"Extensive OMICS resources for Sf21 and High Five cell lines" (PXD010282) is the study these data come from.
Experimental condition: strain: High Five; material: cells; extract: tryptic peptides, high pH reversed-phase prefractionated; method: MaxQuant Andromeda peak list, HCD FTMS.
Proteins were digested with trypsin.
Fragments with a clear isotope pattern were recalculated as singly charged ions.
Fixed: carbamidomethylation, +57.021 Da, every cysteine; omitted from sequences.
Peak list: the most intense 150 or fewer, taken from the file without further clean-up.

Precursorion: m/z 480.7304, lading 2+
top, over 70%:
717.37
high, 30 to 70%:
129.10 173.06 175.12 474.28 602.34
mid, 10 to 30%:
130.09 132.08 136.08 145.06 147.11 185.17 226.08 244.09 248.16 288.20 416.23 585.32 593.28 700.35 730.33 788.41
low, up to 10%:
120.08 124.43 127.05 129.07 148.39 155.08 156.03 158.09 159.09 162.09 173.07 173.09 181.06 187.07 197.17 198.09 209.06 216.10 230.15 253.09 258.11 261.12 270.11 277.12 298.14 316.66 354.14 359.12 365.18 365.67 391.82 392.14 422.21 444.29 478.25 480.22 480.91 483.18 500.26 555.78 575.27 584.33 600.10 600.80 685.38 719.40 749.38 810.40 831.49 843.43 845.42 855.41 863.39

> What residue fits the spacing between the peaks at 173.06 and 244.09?
Subtraction gives 71.03, which matches the residue mass of alanine (A) (71.04).

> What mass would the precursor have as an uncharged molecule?
959.446 Da, obtained as 2 × (m/z − 1.00728).

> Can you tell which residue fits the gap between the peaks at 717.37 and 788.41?
The peaks are 71.04 apart, matching alanine (A) with residue mass 71.04.

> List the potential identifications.
DGADQWIR (prob. 99%)

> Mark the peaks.
y5: 717.37
b2: 173.06
y4: 602.34
y3: 474.28
y1: 175.12
y6: 788.41
y2: 288.20
y4-NH3: 585.32
b3: 244.09
a2: 145.06
b3-H2O: 226.08
y5-NH3: 700.35
int AD: 187.07
b4: 359.12
a3: 216.10
y4-H2O: 584.33
y7: 845.42
y1-NH3: 158.09
int GA: 129.07
imm. W: 159.09

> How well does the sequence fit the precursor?
The m/z should be 480.7303 in theory, so the error is +0.2 ppm.